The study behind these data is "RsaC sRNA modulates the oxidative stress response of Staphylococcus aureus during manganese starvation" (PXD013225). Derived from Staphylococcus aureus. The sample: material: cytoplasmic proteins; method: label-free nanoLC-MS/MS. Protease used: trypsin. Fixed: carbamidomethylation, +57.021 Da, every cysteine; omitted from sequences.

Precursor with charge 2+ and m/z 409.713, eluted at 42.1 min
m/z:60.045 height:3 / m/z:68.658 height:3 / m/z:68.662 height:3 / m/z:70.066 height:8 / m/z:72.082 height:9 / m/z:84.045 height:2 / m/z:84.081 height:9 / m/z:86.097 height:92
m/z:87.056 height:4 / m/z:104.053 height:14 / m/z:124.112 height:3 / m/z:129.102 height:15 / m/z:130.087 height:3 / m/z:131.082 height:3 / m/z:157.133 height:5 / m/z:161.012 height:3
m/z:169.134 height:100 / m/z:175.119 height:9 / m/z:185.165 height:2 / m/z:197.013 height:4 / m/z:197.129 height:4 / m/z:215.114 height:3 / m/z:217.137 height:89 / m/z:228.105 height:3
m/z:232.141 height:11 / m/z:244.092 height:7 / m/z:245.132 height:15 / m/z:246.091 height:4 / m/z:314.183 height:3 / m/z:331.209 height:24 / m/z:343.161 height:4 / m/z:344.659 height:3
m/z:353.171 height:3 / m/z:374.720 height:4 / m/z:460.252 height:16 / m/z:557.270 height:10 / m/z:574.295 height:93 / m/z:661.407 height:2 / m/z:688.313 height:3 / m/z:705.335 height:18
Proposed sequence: LMNEVGR 99%
Mods: none
Molecular formula: C33H59N11O11S
Calculated monoisotopic mass: 817.4116 Da
Matched intensity: 71%
From protein: Xanthine phosphoribosyltransferase (xpt, Q99WJ1)
Explained peaks:
m/z:60.045 height:3 label:none / m/z:68.658 height:3 label:none / m/z:68.662 height:3 label:none / m/z:70.066 height:8 label:none / m/z:72.082 height:9 label:imm V / m/z:84.045 height:2 label:imm E-18 / m/z:84.081 height:9 label:none / m/z:86.097 height:92 label:imm L/I
m/z:87.056 height:4 label:imm N / m/z:104.053 height:14 label:imm M / m/z:124.112 height:3 label:none / m/z:129.102 height:15 label:none / m/z:130.087 height:3 label:none / m/z:131.082 height:3 label:none / m/z:157.133 height:5 label:none / m/z:161.012 height:3 label:none
m/z:169.134 height:100 label:none / m/z:175.119 height:9 label:y1 / m/z:185.165 height:2 label:none / m/z:197.013 height:4 label:none / m/z:197.129 height:4 label:none / m/z:215.114 height:3 label:y2-17 / m/z:217.137 height:89 label:a2 / m/z:228.105 height:3 label:none
m/z:232.141 height:11 label:y2 / m/z:244.092 height:7 label:internal NE / m/z:245.132 height:15 label:b2 / m/z:246.091 height:4 label:internal MN / m/z:314.183 height:3 label:y3-17 / m/z:331.209 height:24 label:y3 / m/z:343.161 height:4 label:internal NEV / m/z:344.659 height:3 label:y6-17^2
m/z:353.171 height:3 label:y6^2 / m/z:374.720 height:4 label:none / m/z:460.252 height:16 label:y4 / m/z:557.270 height:10 label:y5-17 / m/z:574.295 height:93 label:y5 / m/z:661.407 height:2 label:none / m/z:688.313 height:3 label:y6-17 / m/z:705.335 height:18 label:y6